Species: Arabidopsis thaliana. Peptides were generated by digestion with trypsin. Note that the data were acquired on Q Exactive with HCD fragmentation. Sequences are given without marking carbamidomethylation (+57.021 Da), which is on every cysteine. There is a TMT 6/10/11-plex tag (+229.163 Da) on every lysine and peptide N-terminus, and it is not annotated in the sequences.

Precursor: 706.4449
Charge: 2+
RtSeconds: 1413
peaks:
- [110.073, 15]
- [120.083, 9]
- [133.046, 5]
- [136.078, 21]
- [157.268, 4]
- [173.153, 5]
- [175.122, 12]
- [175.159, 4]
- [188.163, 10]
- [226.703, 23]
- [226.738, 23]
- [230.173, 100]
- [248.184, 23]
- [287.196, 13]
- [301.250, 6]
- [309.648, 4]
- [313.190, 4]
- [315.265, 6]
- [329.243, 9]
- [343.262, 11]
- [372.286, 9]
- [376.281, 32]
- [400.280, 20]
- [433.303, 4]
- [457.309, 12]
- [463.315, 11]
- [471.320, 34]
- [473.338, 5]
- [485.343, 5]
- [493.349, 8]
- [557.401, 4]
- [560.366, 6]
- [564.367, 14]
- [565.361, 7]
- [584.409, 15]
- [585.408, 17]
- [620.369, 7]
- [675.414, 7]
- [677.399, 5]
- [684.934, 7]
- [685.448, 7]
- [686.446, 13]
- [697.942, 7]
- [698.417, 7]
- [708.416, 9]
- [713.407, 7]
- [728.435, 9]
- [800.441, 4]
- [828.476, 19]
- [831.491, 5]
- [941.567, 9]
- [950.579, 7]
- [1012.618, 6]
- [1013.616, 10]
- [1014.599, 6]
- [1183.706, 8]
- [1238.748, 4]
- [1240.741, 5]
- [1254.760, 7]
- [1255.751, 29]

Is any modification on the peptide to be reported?
None.

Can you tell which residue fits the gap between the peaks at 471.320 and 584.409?
With a residue mass of 113.084, leucine or isoleucine (L/I) matches the gap of 113.089.

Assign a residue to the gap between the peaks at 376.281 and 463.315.
The peaks are 87.034 apart, matching serine (S) with residue mass 87.032.

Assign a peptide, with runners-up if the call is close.
GLAITYTSK - 99%

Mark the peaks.
* 136.078 = immonium Y
* 230.173 = intact tag
* 287.196 = b1
* 372.286 = a2
* 376.281 = y1
* 400.280 = b2
* 463.315 = y2
* 471.320 = b3
* 564.367 = y3
* 565.361 = y3 isotope
* 584.409 = b4
* 685.448 = b5
* 697.942 = prec-NH3^2
* 828.476 = y5
* 941.567 = y6
* 1012.618 = y7

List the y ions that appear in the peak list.
y1, y2, y3, y5, y6 and y7.

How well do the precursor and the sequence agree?
The deviation from the calculated m/z of 706.4317 is +18.7 ppm.

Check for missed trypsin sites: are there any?
There are none.